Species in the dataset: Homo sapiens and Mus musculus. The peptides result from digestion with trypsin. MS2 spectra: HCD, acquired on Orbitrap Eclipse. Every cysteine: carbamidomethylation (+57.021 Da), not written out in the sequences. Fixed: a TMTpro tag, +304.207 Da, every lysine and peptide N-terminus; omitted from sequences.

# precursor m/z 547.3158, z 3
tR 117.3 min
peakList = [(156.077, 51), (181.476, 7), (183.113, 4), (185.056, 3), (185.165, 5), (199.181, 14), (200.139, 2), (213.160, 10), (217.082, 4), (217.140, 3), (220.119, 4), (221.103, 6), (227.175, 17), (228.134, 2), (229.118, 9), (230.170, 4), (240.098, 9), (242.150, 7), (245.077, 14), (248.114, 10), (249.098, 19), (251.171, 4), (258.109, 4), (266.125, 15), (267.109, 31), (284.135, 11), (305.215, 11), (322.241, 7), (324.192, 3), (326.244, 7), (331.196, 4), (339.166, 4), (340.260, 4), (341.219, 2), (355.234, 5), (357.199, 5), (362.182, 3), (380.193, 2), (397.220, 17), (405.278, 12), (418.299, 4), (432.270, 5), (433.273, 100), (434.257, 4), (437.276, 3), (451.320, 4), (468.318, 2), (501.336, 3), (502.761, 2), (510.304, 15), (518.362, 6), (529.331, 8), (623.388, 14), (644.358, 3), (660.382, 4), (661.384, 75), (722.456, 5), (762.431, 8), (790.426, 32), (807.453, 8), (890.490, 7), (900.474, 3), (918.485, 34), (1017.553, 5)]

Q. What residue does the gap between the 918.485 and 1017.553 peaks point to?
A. Here the gap is 99.068, a match for valine (V) with its residue mass of 99.068.

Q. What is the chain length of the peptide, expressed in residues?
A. It has 11 residues.

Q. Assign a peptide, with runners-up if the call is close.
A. QLDEQVLLLQH - near certain

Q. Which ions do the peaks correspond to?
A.
y1+	156.077
y2+	284.135
y3+	397.220
y4+	510.304
y5+	623.388
y6+	722.456
b1+	433.273
b3+	661.384
b4+	790.426
b5+	918.485
b6+	1017.553
y2-H2O+	266.125
y2-NH3+	267.109
y3-NH3+	380.193
b2-NH3+	529.331
b3-NH3+	644.358
b5-H2O+	900.474
a1+	405.278
a2+	518.362
a4+	762.431
a5+	890.490
internal-VL-CO	185.165
internal-LL-CO	199.181
internal-QV-CO	200.139
internal-VL	213.160
internal-DE-CO	217.082
internal-LL	227.175
internal-QV	228.134
internal-LD	229.118
internal-EQ-H2O	240.098
internal-LQ	242.150
internal-DE	245.077
internal-EQ	258.109
internal-VLL	326.244
internal-LLL	340.260
internal-QVL	341.219
internal-LLQ	355.234
internal-LLLQ	468.318
whole tag	305.215

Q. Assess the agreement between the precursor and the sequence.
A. Calculated m/z 547.3161 implies an error of -0.6 ppm.

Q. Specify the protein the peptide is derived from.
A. PALM2-AKAP2 fusion protein (Pakap, O54931, Mus musculus), residues 30 to 40.

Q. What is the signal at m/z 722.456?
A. m/z 722.456 is y6+: the last 6 residues (VLLLQH), charge 1+.

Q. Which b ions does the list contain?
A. b1, b3, b4, b5 and b6.